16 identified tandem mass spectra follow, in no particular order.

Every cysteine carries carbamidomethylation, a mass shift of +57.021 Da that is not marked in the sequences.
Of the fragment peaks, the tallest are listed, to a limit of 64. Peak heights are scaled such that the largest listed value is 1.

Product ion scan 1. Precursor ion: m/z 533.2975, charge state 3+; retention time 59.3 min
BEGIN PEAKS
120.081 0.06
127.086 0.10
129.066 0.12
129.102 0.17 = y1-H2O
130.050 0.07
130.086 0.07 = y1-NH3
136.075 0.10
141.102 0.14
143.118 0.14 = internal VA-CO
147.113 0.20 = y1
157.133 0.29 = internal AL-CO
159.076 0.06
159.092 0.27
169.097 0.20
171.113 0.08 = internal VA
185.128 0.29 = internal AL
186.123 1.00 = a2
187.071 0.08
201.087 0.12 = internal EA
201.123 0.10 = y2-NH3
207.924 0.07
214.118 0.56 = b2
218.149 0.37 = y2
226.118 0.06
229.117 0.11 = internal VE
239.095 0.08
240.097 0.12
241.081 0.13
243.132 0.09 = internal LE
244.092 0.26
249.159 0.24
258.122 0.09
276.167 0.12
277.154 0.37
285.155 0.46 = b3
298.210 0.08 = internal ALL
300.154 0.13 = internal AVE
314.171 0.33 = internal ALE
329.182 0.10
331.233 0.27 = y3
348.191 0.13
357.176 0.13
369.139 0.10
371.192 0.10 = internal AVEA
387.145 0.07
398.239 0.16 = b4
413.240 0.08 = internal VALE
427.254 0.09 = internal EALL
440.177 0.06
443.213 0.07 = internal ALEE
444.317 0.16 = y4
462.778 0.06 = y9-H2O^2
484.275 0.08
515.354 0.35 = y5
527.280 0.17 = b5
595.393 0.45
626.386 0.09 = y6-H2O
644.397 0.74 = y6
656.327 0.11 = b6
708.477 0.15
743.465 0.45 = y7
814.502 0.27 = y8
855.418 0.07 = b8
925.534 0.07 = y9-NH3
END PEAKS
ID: NVALEEQAVEALLAK (99%)
Elemental formula: C70H120N18O24; Mass error: -1.0 ppm; Neutral mass: 1596.871 Da

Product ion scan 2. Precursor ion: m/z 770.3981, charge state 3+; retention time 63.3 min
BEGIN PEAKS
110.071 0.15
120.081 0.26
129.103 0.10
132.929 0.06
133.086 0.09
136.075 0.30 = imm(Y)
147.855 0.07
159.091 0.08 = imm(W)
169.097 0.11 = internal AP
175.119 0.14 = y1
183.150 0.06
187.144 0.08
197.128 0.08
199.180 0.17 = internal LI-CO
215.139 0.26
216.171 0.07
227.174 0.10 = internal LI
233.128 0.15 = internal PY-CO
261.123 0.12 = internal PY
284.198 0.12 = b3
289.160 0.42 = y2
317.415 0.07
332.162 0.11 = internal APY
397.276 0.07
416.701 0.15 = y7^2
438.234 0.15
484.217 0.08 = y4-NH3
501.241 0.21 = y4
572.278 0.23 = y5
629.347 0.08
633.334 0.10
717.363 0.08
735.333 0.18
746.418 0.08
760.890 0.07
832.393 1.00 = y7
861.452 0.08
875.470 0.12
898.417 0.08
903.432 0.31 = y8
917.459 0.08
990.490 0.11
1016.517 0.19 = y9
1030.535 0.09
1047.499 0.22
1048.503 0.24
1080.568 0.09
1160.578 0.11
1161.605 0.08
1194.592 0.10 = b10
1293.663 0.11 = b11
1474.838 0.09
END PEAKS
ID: LGLINYWGYNVLAPYAPDNR (99%)
Elemental formula: C109H157N27O29; Mass error: +3.6 ppm; Neutral mass: 2308.172 Da

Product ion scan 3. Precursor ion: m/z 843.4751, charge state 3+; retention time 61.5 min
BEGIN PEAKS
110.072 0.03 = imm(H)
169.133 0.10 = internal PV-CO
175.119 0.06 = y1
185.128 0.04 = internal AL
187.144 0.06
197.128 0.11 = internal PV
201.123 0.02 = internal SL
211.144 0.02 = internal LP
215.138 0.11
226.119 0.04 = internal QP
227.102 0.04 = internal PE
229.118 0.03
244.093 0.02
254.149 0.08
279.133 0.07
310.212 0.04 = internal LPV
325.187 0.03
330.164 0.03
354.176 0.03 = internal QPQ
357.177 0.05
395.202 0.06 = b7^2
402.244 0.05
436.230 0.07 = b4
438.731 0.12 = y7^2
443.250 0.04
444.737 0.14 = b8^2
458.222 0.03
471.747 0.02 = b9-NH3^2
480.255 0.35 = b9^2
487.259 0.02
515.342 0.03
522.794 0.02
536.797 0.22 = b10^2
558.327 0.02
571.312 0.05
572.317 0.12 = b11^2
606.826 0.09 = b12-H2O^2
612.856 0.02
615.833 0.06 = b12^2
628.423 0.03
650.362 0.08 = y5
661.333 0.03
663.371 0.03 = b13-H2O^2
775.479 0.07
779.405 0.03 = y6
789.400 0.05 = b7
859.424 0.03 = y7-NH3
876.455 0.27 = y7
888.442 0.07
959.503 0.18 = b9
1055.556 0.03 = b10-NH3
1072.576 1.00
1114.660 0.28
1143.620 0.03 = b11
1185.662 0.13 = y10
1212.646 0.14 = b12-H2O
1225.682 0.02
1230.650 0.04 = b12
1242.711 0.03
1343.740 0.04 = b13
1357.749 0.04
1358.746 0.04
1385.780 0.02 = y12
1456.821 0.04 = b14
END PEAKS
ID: HLGQPQQVALASLLPVPEFSQIR (99%)
Elemental formula: C115H186N32O32; Mass error: +4.9 ppm; Neutral mass: 2527.403 Da

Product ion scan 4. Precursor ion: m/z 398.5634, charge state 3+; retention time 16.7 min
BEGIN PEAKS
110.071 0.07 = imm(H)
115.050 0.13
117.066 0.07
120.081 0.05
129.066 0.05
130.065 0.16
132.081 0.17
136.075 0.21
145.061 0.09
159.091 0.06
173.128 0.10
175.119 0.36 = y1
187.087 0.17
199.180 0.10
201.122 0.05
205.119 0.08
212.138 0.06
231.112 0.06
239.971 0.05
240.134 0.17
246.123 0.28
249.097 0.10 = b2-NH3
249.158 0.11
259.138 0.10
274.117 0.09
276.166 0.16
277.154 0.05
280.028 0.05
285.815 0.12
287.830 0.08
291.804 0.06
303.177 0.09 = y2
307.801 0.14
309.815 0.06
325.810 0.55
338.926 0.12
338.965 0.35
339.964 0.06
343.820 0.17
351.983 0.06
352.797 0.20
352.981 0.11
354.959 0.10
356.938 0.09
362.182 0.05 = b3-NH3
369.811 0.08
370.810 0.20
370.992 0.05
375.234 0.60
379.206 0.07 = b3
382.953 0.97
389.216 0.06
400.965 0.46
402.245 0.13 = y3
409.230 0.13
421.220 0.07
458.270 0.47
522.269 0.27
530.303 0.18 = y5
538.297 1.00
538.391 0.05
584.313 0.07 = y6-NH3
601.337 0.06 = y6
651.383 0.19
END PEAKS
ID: QHLLTAGAVQR (90%)
Elemental formula: C51H88N18O15; Mass error: +0.6 ppm; Neutral mass: 1192.668 Da

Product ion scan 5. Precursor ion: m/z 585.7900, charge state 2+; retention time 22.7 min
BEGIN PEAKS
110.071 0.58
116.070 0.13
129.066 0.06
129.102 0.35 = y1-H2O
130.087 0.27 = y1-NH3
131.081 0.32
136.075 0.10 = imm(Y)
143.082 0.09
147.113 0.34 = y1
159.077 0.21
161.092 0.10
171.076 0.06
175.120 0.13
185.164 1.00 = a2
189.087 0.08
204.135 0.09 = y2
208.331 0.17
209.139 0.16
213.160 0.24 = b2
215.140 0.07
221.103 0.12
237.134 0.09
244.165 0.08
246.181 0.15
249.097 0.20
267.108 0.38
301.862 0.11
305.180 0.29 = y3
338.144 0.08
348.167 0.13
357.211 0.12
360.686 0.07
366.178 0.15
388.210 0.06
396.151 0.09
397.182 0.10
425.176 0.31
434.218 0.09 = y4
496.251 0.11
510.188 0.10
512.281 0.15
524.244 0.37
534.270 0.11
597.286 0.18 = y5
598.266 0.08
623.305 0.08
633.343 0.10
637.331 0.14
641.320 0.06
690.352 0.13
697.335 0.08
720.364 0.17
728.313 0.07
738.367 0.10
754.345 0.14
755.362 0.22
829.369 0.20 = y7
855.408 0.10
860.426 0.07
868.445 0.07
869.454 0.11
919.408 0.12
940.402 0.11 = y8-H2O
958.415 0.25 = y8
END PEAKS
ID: VIETMYETGK (99%)
Elemental formula: C51H83N11O18S; Mass error: +1.4 ppm; Neutral mass: 1169.565 Da

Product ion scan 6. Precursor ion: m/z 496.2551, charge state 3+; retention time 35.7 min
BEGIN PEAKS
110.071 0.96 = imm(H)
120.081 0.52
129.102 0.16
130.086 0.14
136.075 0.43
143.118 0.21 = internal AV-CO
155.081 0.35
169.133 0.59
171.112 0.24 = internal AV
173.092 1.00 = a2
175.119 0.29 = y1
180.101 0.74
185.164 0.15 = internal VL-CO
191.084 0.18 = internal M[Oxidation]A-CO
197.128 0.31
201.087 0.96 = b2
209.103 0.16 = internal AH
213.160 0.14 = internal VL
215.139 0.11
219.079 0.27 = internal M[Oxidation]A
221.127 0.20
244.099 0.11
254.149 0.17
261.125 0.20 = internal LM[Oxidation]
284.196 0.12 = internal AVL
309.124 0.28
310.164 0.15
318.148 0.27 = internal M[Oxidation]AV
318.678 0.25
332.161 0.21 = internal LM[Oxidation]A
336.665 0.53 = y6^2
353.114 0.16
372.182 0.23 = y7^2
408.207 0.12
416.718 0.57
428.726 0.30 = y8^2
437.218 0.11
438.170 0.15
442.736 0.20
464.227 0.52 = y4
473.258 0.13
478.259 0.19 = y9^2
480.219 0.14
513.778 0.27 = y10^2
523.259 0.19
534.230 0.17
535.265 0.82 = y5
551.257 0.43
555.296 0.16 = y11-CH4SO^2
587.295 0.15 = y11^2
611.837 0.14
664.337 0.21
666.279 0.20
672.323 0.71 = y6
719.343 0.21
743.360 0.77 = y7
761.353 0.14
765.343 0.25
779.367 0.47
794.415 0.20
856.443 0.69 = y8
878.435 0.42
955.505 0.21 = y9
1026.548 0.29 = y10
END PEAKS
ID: AELM[Oxidation]AVLAHAGMTR (99%)
Elemental formula: C62H107N19O19S2; Mass error: +0.2 ppm; Neutral mass: 1485.743 Da

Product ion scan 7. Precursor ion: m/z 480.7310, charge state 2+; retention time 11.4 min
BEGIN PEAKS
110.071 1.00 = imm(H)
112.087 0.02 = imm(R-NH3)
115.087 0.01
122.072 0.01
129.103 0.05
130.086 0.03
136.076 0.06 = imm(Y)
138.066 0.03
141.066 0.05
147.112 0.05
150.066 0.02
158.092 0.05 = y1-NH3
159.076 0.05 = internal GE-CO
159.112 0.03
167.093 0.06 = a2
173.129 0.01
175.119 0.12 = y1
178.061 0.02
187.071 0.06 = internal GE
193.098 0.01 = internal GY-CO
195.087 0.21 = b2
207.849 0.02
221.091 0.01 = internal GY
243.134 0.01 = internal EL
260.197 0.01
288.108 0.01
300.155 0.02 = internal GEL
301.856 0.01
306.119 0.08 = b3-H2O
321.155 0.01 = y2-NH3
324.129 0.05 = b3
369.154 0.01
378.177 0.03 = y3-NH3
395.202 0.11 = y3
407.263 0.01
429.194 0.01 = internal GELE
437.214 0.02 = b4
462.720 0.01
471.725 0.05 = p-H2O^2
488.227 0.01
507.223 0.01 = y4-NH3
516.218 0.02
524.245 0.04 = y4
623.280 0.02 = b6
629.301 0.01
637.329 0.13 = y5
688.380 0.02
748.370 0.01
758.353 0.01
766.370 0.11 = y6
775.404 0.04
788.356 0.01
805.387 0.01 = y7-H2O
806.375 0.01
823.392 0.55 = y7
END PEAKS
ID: HGELEGYR (99%)
Elemental formula: C41H61N13O14; Mass error: +1.4 ppm; Neutral mass: 959.447 Da

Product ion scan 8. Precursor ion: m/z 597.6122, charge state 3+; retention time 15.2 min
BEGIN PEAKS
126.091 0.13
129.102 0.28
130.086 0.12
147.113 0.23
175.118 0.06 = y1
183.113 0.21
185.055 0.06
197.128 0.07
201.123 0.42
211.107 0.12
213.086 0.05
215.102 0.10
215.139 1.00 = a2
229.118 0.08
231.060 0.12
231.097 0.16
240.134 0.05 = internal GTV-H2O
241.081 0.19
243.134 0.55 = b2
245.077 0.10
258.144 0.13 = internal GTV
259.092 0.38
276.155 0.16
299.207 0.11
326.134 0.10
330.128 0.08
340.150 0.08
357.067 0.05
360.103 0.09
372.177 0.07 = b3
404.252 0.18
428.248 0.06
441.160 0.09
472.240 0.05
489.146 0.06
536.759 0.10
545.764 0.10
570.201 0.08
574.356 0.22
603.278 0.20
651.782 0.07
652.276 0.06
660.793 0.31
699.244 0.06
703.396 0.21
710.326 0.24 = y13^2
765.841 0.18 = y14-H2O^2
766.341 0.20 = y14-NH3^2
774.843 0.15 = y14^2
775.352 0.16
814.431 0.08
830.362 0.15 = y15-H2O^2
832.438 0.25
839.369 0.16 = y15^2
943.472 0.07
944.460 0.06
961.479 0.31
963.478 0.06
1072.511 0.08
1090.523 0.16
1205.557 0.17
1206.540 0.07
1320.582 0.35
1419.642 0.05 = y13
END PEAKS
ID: LEELEEGGDYHSGTVR (90%)
Elemental formula: C75H115N21O30; Mass error: +1.6 ppm; Neutral mass: 1789.815 Da

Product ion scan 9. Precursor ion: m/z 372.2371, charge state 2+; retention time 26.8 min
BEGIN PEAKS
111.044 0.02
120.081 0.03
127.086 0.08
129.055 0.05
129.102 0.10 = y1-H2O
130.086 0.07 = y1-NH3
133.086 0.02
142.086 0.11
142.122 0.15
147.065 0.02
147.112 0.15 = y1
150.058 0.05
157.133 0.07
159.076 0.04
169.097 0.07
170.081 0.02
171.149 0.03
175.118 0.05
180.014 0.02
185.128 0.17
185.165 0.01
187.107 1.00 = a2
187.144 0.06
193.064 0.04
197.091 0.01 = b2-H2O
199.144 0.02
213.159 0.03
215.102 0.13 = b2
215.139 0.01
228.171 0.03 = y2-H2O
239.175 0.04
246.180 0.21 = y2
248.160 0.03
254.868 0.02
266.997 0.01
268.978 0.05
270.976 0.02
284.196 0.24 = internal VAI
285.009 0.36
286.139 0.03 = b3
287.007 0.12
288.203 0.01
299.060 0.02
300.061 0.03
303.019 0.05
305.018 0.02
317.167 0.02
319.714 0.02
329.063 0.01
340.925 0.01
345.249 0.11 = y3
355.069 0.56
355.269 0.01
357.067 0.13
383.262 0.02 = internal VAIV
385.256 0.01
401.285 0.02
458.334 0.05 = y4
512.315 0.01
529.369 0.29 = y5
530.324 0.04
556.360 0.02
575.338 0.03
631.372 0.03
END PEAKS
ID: DVAIVVK (95%)
Elemental formula: C34H62N8O10; Mass error: +1.0 ppm; Neutral mass: 742.460 Da

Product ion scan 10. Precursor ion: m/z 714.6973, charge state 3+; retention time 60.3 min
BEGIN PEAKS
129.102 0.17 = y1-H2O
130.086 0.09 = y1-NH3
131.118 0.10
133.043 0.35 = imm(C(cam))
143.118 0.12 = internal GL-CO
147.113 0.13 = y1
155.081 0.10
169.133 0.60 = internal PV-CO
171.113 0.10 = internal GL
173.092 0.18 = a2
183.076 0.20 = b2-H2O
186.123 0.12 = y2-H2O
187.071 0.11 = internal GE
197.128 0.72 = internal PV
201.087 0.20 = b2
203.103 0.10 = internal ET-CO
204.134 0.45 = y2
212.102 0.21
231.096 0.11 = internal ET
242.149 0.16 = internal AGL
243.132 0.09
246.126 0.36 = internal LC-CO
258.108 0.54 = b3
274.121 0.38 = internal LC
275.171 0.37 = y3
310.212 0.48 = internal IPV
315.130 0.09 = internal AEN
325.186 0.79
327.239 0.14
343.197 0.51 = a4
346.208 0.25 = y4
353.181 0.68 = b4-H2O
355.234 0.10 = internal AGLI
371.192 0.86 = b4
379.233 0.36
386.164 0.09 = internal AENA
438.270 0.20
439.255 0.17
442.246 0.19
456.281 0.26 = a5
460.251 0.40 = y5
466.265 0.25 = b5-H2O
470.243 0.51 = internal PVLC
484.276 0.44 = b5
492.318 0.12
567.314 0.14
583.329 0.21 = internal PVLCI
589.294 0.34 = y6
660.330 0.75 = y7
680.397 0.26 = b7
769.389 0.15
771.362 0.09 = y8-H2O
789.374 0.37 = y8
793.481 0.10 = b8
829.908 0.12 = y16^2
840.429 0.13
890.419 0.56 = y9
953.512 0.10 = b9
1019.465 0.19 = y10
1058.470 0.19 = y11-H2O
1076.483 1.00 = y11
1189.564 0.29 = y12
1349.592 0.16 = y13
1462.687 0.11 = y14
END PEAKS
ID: EAGLIPVLCIGETEAENAAGK (99%)
Elemental formula: C91H152N24O33S; Mass error: +1.2 ppm; Neutral mass: 2141.070 Da

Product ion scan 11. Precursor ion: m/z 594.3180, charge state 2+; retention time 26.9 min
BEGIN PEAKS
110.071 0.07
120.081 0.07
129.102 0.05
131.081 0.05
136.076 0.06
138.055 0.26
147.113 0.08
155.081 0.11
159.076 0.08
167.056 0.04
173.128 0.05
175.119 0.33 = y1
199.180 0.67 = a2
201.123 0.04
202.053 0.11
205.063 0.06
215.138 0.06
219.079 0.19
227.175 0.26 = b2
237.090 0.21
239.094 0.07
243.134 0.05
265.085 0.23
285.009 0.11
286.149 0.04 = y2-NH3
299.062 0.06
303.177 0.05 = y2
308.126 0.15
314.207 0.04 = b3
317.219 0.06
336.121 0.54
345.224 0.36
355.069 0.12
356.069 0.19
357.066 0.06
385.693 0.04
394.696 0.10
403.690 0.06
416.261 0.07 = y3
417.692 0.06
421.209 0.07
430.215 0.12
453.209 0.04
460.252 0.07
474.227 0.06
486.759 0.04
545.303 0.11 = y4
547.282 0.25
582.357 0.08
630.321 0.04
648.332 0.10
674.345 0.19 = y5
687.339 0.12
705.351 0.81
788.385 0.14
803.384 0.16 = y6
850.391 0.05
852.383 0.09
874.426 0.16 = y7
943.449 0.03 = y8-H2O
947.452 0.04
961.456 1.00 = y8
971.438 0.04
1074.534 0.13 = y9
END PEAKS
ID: ILSAEEELQR (99%)
Elemental formula: C50H86N14O19; Mass error: +1.8 ppm; Neutral mass: 1186.621 Da

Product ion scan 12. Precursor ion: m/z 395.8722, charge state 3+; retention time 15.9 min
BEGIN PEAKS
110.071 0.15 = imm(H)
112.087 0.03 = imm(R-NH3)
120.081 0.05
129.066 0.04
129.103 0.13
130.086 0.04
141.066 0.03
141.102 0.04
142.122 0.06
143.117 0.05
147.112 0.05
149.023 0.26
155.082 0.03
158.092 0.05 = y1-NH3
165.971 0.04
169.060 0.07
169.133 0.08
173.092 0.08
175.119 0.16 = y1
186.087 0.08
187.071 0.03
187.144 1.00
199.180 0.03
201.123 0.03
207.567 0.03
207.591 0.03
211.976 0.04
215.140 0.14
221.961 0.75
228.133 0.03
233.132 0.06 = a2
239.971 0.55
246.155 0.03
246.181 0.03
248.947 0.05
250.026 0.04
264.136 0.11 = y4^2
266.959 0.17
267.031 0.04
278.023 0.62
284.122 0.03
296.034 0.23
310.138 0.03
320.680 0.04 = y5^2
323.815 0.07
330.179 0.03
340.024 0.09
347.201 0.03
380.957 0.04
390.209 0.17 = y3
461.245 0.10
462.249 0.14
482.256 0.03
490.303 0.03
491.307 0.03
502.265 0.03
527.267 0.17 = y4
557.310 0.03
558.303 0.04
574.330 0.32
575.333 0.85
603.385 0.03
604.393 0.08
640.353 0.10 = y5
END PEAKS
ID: M[Oxidation]IDAVIHSQR (90%)
Elemental formula: C49H84N16O16S; Mass error: -2.0 ppm; Neutral mass: 1184.595 Da

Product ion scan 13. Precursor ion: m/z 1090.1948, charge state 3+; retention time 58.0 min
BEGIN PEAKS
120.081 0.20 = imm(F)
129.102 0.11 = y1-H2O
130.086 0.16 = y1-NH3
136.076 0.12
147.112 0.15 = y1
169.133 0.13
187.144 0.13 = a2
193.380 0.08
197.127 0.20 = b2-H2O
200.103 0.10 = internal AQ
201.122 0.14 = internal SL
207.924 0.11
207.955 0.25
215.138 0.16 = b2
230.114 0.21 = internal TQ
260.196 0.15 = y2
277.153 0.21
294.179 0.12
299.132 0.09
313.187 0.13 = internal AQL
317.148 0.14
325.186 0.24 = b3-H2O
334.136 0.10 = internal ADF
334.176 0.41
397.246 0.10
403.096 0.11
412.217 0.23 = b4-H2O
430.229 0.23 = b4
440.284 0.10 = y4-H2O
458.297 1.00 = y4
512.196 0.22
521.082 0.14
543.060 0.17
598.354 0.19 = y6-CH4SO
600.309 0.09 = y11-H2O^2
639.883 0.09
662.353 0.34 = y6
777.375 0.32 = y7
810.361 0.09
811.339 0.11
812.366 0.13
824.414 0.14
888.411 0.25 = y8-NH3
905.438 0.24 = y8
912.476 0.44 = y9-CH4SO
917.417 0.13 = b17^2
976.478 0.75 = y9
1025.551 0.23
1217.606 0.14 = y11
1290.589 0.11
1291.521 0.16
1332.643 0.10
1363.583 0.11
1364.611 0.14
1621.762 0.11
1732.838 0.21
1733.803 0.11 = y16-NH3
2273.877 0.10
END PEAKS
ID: ITQSLFSGALHDM[Oxidation]TEADFAQLAQDGM[Oxidation]PTIK (90%)
Elemental formula: C141H222N36O49S2; Mass error: +6.1 ppm; Neutral mass: 3267.563 Da

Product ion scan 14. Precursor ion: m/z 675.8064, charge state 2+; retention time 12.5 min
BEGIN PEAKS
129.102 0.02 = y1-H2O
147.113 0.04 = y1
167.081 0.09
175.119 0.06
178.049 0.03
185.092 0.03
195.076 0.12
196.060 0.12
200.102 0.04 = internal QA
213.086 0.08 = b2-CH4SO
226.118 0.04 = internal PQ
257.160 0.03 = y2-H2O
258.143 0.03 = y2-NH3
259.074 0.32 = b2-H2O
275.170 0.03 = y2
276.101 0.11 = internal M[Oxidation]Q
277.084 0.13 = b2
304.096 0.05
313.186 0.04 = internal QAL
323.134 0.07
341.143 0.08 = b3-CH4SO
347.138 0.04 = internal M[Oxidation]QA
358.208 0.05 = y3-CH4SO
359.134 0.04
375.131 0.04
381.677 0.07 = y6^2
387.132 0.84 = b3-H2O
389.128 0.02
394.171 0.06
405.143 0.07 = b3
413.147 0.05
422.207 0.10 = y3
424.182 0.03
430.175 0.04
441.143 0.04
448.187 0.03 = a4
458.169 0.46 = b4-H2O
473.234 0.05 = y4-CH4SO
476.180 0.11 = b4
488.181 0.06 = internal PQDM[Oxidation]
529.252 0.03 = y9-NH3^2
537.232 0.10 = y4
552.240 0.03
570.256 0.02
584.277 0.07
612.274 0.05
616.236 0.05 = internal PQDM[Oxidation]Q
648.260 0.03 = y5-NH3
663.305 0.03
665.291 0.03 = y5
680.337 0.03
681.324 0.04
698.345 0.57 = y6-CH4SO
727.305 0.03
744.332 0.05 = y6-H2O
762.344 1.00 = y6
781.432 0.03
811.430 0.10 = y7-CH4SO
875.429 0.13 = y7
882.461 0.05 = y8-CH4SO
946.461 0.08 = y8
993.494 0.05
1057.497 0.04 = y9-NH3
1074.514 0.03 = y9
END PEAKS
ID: EM[Oxidation]QALPQDM[Oxidation]QK (99%)
Elemental formula: C54H91N15O21S2; Mass error: +2.0 ppm; Neutral mass: 1349.598 Da

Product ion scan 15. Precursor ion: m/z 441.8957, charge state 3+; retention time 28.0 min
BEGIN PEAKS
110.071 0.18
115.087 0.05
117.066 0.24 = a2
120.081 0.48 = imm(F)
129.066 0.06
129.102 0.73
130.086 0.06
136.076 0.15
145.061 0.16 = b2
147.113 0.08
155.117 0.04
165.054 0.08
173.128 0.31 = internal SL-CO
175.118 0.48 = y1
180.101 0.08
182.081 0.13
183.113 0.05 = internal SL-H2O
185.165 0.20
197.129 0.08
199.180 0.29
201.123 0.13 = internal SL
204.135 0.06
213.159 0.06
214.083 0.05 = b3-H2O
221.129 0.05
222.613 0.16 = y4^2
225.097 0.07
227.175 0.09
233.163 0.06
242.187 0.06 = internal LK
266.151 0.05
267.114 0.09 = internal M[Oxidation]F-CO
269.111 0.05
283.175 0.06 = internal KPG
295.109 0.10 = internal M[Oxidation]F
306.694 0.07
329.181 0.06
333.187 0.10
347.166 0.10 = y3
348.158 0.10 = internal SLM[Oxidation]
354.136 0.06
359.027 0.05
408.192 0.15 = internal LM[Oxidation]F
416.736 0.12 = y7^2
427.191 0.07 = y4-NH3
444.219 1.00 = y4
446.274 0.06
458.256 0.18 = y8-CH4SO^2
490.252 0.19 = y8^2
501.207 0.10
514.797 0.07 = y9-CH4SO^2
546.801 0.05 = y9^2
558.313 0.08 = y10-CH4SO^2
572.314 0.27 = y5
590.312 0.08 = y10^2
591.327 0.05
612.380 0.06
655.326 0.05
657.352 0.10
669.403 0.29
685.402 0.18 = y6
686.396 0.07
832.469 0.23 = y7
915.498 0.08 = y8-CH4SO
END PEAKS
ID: GSSLM[Oxidation]FLKPGDR (99%)
Elemental formula: C57H94N16O18S; Mass error: -0.0 ppm; Neutral mass: 1322.665 Da

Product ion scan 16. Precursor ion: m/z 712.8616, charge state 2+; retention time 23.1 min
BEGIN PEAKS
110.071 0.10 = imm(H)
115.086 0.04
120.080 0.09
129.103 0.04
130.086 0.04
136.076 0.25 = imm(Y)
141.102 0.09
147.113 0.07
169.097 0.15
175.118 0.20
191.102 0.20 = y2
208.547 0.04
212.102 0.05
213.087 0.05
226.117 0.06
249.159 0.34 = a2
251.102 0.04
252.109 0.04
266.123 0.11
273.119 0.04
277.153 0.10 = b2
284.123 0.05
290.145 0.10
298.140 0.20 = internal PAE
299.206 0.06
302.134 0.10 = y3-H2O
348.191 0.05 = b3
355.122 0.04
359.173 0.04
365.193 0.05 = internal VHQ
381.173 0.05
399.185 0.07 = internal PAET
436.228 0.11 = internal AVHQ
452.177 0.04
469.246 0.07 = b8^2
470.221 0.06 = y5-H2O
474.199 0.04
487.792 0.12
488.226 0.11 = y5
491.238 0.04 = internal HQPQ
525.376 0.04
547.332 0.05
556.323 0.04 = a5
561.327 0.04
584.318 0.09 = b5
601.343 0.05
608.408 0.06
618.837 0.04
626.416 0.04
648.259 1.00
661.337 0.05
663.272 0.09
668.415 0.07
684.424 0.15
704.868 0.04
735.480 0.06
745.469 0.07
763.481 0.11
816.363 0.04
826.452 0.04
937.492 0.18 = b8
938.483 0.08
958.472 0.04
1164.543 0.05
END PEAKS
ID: YIAVHQPQPAETA (90%)
Elemental formula: C64H97N17O20; Mass error: -0.7 ppm; Neutral mass: 1423.709 Da

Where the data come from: The proteins were cleaved with trypsin. Fragment spectra were generated by HCD and measured on Q Exactive.